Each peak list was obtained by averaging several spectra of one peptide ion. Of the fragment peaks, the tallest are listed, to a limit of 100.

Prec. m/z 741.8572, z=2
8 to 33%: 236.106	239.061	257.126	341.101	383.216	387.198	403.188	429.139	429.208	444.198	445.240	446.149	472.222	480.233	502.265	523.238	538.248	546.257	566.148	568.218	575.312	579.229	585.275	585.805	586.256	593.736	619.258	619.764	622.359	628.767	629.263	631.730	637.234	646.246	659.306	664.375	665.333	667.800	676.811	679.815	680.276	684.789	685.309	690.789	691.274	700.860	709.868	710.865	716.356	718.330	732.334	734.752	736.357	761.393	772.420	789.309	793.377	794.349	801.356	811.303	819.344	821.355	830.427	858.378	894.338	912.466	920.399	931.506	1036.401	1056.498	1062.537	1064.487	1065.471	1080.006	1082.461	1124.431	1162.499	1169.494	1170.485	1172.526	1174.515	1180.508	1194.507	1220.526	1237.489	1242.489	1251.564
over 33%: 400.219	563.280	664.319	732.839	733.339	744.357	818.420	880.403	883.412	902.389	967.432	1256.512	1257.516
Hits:
  LLSSDSSETYPAGR (prob. 0.99)
PTMs: none | Elemental formula: C62H99N17O25 | Monoisotopic mass: 1481.6998 Da | Matched intensity: 44% | Bonds covered: 12 of 13 | Order not shown by the fragments: G13-R14
Assigned peaks: 400.219: y4, 563.280: y5, 664.319: y6, 793.377: y7, 880.403: y8, 967.432: y9, 1082.461: y10, 1169.494: y11, 585.275: y11(2+), 1256.512: y12, 628.767: y12(2+), 685.309: y13(2+), 819.344: b8, 920.399: b9, 1180.508: b11, 1251.564: b12, 546.257: y5-NH3, 1064.487: y10-H2O, 619.764: y12-H2O(2+), 676.811: y13-NH3(2+), 383.216: b4-H2O, 801.356: b8-H2O, 902.389: b9-H2O, 1065.471: b10-H2O, 1162.499: b11-H2O, 732.839: precursor-H2O(2+), 733.339: precursor-NH3(2+), 629.263: y12(2+) iso1, 665.333: y6 iso1, 1170.485: y11 iso1, 1257.516: y12 iso1

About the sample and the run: Species of origin: Zea mays. Precursor fragmentation: CID.